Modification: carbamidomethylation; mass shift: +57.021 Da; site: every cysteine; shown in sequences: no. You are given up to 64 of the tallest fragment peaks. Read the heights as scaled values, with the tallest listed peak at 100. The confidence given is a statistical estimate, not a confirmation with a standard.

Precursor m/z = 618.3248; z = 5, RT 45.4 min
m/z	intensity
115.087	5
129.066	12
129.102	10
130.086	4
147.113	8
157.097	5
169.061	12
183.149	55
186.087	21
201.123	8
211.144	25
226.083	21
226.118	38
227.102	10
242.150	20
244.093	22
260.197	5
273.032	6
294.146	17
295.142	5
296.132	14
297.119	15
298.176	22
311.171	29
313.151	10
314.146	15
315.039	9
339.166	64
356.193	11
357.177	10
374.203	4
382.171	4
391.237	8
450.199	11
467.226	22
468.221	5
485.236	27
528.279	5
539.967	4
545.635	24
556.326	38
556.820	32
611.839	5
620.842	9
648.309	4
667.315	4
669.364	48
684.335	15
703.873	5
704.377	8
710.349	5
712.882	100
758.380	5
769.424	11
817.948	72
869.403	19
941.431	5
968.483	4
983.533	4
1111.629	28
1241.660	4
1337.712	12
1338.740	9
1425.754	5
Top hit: ENLQPQSSGVQGQVPISPEPLQRPEMLK isolated at M+1
P(correct): 0.90
Modified residues: none | Molecular formula: C133H220N38O44S | Theoretical neutral mass: 3085.5866 Da | Bonds covered: 14 of 27 | Source protein: CUE domain-containing protein 2 (CUEDC2, Q9H467) | Position in protein: 94-121 | Taxon: Homo sapiens | Neutral mass: 3086.588 Da (M+1 peak) | Stretches of unproven order: E1-N2, P5-Q6, S7-G9, V10-V14, P20-E25
Annotated peaks:
m/z 129.102: y1-H2O
m/z 130.086: y1-NH3
m/z 147.113: y1
m/z 157.097: internal GV
m/z 183.149: internal PI-CO
m/z 186.087: internal QG
m/z 201.123: internal IS
m/z 211.144: internal PI
m/z 226.083: b2-H2O
m/z 226.118: internal QP
m/z 227.102: internal PE
m/z 242.150: internal LQ
m/z 244.093: b2
m/z 260.197: y2
m/z 295.142: internal PQS-H2O
m/z 298.176: internal PIS
m/z 313.151: internal PQS
m/z 314.146: internal QGQ
m/z 339.166: b3-H2O
m/z 356.193: internal NLQ
m/z 357.177: b3
m/z 391.237: y3
m/z 467.226: b4-H2O
m/z 485.236: b4
m/z 545.635: y14^3
m/z 611.839: y10-H2O^2
m/z 620.842: y10^2
m/z 669.364: y11^2
m/z 703.873: y12-H2O^2
m/z 704.377: y12-H2O^2 13C
m/z 710.349: b6
m/z 712.882: y12^2
m/z 769.424: y13^2
m/z 817.948: y14^2
m/z 941.431: b9
m/z 1111.629: y9

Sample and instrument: The sample was prepared from Homo sapiens. enzyme=trypsin. Fragmentation was done with HCD.